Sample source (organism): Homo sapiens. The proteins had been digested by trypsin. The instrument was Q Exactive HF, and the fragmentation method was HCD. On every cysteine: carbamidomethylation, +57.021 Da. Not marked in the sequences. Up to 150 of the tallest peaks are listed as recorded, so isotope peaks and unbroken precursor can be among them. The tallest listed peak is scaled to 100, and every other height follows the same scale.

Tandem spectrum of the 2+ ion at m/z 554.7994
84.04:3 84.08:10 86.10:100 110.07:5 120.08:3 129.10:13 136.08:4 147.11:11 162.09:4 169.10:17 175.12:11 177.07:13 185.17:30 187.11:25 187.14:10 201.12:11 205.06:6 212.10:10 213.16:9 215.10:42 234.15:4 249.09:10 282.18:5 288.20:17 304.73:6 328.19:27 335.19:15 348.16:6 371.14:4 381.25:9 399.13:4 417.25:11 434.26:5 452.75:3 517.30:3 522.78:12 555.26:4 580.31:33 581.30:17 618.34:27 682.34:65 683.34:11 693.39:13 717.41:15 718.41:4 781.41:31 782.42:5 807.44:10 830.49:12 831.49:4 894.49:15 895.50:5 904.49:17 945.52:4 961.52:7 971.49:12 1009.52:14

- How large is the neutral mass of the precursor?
  Result 1107.584 Da; calc: (m/z − 1.00728) × 2.

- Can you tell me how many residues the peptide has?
  10 residues.

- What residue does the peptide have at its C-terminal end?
  Lysine (K)

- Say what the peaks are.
  y1 +K at 147.11; y2 +S at 234.15; y3 +T at 335.19; y4 +V at 434.26; y6 +TM[Oxidation] at 682.34; y7 +V at 781.41; y8 +L at 894.49; y9 +D at 1009.52; b2 +VD at 215.10; b3 +L at 328.19; y1-H2O at 129.10; y5-CH4SO at 517.30; y6-CH4SO at 618.34; y7-CH4SO at 717.41; y8-CH4SO at 830.49; y9-CH4SO at 945.52; a2 at 187.11; internal LV-CO at 185.17; internal VT at 201.12; internal LV at 213.16; internal TM[Oxidation] at 249.09; internal VTM[Oxidation] at 348.16; immonium K-NH3 at 84.08; immonium L/I at 86.10; y6 isotope at 683.34; y7-CH4SO isotope at 718.41; y7 isotope at 782.42; y8-CH4SO isotope at 831.49; y8 isotope at 895.50

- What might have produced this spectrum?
  VDLVTM[Oxidation]VTSK
Confidence in the match: high
Probable second peptide in the scan: M[Oxidation]GPNIYELR/2 at m/z 554.78, with y1 at 175.12; b2 at 205.06; y2 at 288.20; y3 at 417.25; y4 at 580.31; y5 at 693.39; y6 at 807.44; y7 at 904.49